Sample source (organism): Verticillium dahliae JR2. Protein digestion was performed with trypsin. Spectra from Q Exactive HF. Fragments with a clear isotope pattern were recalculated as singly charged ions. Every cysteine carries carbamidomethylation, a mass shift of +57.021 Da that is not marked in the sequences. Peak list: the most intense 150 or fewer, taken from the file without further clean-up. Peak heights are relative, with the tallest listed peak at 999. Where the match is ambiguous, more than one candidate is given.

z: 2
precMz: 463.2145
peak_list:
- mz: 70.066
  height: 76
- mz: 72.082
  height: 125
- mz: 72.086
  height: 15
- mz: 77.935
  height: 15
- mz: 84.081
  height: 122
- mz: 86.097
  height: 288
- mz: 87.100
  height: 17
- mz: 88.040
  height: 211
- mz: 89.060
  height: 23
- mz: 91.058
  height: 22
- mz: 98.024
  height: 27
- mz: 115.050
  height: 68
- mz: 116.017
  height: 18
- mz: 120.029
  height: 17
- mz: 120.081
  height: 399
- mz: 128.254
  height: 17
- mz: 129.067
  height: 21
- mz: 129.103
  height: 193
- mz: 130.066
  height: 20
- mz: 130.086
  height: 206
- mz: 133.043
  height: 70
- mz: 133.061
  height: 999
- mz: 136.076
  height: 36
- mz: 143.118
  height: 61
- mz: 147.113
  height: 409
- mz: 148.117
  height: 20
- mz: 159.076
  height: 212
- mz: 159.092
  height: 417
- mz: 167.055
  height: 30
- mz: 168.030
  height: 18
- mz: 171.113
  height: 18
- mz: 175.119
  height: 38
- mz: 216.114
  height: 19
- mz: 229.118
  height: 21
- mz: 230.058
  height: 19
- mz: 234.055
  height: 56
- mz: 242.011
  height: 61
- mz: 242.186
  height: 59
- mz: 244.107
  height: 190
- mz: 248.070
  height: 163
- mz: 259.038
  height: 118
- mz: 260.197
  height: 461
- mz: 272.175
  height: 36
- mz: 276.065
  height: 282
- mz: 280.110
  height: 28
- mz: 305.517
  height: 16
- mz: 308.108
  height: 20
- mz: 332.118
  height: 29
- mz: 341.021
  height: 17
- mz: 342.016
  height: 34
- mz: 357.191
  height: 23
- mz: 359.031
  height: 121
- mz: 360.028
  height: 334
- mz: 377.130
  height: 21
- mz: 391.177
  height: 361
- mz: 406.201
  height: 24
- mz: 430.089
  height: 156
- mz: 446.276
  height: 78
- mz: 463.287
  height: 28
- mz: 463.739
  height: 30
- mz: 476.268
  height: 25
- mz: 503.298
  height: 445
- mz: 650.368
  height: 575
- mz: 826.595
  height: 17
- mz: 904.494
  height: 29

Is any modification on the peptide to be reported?
None.

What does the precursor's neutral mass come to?
924.414 Da. Working: subtract the proton mass 1.00728 from the m/z, then multiply by 2.

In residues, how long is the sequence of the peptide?
7 residues long.

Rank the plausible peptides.
DCFGWLK (0.99)

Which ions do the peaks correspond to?
650.368: y5; 260.197: y2; 503.298: y4; 159.092: immonium W; 147.113: y1; 120.081: immonium F; 391.177: int FGW; 86.097: immonium L/I; 276.065: b2; 88.040: a1; 130.086: y1-NH3; 129.103: y1-H2O; 244.107: int GW; 248.070: a2; 84.081: immonium K-NH3; 446.276: y3; 133.043: immonium C(cam); 242.186: y2-H2O; 280.110: int CF-CO; 357.191: int GWL; 148.117: y1 isotope; 308.108: int CF; 216.114: int GW-CO; 87.100: immonium L/I isotope

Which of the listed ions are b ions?
b2.

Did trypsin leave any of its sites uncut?
The peptide contains none.

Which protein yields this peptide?
Arginase (BJF96_g5754, A0AA44WH81), residues 178 to 184; number of other genes with the same peptide: 1.